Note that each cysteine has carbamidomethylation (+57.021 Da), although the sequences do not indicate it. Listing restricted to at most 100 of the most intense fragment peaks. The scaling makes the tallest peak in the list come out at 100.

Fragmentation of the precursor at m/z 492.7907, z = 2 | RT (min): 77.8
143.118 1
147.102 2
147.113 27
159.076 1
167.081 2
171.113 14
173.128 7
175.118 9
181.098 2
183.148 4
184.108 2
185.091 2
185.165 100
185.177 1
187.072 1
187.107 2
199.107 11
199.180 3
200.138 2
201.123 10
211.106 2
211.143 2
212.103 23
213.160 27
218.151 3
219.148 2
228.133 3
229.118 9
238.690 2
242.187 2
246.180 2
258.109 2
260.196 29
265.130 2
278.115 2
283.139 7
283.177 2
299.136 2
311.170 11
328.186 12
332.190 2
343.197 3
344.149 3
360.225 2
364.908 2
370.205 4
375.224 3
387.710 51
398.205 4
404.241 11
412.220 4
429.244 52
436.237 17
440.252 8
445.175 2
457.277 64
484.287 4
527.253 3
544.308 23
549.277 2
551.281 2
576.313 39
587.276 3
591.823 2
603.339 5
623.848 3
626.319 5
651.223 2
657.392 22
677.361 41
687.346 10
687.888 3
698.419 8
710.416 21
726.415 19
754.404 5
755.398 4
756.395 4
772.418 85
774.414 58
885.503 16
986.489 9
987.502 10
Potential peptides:
1) VLDLSPNVK | high, 99%
Error: +1.7 ppm | Backbone bonds with an ion: 8 of 8 | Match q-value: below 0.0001
Peak annotations:
- y1, 147.11
- internal SP-H2O, 167.08
- internal LS-CO, 173.13
- internal PN-CO, 184.11
- internal SP, 185.09
- a2, 185.17
- internal LS, 201.12
- internal PN, 212.10
- b2, 213.16
- internal LD, 229.12
- y2, 246.18
- internal SPN, 299.14
- internal PNV, 311.17
- b3, 328.19
- y3-NH3, 343.20
- y3, 360.23
- internal SPNV, 398.21
- internal LSPN, 412.22
- y4-NH3, 440.25
- y4, 457.28
- y5, 544.31
- y6, 657.39
- y7-H2O, 754.40
- y7-NH3, 755.40
- y7, 772.42
- y8, 885.50
Probably mixed in: LVPTFPNAK (2+, m/z 493.79): y2 218.15, y3 332.19, y4 429.24, y5 576.31, y6 677.36, y7 774.41

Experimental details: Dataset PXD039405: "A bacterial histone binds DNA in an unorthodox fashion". Conditions of this sample: organism: Bdellovibrio bacteriovorus; material: cells; extract: whole cell extract; method: Q Exactive, HCD, 120 min gradient. Enzyme: trypsin. The fragments were produced by HCD.